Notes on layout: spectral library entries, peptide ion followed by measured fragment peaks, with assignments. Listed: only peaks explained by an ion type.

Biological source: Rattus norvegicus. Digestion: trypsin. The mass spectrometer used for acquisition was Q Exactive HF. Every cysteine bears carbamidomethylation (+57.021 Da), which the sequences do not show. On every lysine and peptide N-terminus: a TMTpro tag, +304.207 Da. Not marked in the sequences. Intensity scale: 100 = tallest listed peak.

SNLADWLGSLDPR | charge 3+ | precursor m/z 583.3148
* 158.09	1 y1-17
* 159.09	56 imm. W
* 175.12	10 y1
* 254.16	2 y2-18
* 255.15	7 y2-17
* 272.17	100 y2
* 274.12	4 internal-DW-28
* 302.11	3 internal-DW
* 305.21	2 whole tag
* 392.25	3 b1
* 478.29	1 a2
* 488.28	1 b2-18
* 506.29	28 b2
* 587.31	2 y5
* 591.38	6 a3
* 619.37	23 b3
* 644.34	29 y6
* 662.42	1 a4
* 673.38	1 b4-17
* 690.41	13 b4
* 757.42	9 y7
* 788.41	2 b5-17
* 805.44	81 b5
* 943.50	3 y8
* 963.52	5 a6
* 991.52	9 b6
* 1058.52	3 y9
ID confidence: secure

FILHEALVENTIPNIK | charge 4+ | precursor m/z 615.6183
* 110.07	10 imm. H
* 120.08	10 imm. F
* 184.11	3 internal-PN-28
* 212.10	19 internal-PN
* 305.21	5 whole tag
* 451.32	70 y1
* 564.40	18 y2
* 661.42	5 y3-17
* 678.45	34 b3
* 758.47	8 y4-17
* 775.50	60 y4
* 815.51	18 b4
* 916.56	4 a5
* 944.55	45 b5
* 987.59	19 a6
* 1015.59	100 b6
* 1100.68	12 a7
* 1128.67	63 b7
* 1199.75	5 a8
* 1227.74	24 b8
* 1356.78	29 b9
* 1470.83	15 b10
* 1553.86	20 b11-18
* 1571.87	7 b11
ID confidence: secure